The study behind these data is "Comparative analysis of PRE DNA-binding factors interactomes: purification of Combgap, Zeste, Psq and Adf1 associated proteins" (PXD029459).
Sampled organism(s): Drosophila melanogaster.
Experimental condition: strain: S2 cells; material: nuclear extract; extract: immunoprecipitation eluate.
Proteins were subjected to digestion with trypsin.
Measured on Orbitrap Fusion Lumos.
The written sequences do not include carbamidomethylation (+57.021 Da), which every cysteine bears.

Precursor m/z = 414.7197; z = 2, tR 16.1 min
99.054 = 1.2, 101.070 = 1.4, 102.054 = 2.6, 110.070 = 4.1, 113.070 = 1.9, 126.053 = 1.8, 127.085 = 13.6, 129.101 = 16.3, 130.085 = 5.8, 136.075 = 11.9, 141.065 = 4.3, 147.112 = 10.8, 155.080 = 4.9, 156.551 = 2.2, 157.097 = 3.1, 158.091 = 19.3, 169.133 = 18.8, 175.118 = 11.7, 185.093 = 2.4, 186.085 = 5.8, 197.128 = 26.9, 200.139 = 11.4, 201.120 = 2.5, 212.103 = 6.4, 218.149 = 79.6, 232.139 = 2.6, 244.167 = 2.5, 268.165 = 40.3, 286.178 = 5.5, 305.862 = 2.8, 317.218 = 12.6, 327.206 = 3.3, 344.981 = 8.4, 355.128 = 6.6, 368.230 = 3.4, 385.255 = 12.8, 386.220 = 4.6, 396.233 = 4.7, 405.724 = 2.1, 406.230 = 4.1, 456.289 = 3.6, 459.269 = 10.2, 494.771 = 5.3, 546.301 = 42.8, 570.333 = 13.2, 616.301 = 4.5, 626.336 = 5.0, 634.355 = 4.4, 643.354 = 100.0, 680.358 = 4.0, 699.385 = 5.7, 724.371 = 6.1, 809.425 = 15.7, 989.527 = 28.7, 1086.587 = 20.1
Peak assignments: {"175.118": "y1+", "459.269": "y4+", "546.301": "y5+", "643.354": "y6+", "186.085": "b2+", "158.091": "a2+"}
Likeliest peptide: NAPSGLNR
Assignment confidence: 90%
Alternative assignments: none
Mods: none | Formula: C33H57N13O12 | Monoisotopic mass: 827.4250 Da | Precursor error: -0.1 ppm | Matched intensity: 29% | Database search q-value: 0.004 | Order not fixed by the main ion series: N1-A2, G5-N7